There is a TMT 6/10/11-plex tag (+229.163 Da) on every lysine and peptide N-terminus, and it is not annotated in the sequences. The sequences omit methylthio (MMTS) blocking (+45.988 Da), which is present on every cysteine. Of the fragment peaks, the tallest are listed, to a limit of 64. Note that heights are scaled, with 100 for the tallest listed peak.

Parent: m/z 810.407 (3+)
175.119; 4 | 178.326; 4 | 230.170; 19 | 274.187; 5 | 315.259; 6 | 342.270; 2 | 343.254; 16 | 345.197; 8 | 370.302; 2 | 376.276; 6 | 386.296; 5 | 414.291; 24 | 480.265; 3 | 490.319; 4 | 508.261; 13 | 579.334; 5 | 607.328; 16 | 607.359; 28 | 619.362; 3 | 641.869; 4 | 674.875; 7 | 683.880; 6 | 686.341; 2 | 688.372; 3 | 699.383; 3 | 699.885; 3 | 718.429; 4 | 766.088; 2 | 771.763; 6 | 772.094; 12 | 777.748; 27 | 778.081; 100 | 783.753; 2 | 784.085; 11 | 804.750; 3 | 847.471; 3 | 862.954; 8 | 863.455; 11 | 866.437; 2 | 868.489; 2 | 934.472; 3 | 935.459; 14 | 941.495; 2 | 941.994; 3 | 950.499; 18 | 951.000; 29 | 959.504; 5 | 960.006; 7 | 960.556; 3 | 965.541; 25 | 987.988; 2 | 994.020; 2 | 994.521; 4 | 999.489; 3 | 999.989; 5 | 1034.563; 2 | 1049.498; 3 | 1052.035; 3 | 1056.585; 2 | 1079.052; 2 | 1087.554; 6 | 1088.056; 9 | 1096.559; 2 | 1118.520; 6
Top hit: DYVPTEDS[Phospho]PRLEVENK
ID confidence: high, 99%
PTMs: phosphorylation on S8
Chemical formula: C97[13C]8H168N23[15N]2O38P
Intensity explained: 35%
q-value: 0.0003
Protein match: Myomesin-1 (Myom1, Q62234)
Protein positions: 1156-1171
Protein's organism: Mus musculus
Measured neutral mass: 2428.199 Da
Order not fixed by the main ion series: P4-E6, P9-R10
Explained peaks: 230.170 cleaved tag; 345.197 b1+; 376.276 y1+; 480.265 a2+; 490.319 y2+; 508.261 b2+; 579.334 a3+; 607.328 b3+; 607.359 y8++; 619.362 y3+; 641.869 y9-H3PO4++; 686.341 b10-H3PO4++; 699.383 y10-H3PO4++; 699.885 y10-H3PO4++ isotope; 718.429 y4+; 777.748 precursor-H3PO4+++; 847.471 y5+; 862.954 y13-H3PO4++; 863.455 y13-H3PO4++ isotope; 934.472 b6+; 960.556 y6+; 994.020 y15-H3PO4++; 994.521 y15-H3PO4++ isotope; 1049.498 b7+; 1118.520 b8-H3PO4+

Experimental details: The sample material stems from Mus musculus. Protein digestion was performed with trypsin. Instrument | Orbitrap Fusion Lumos.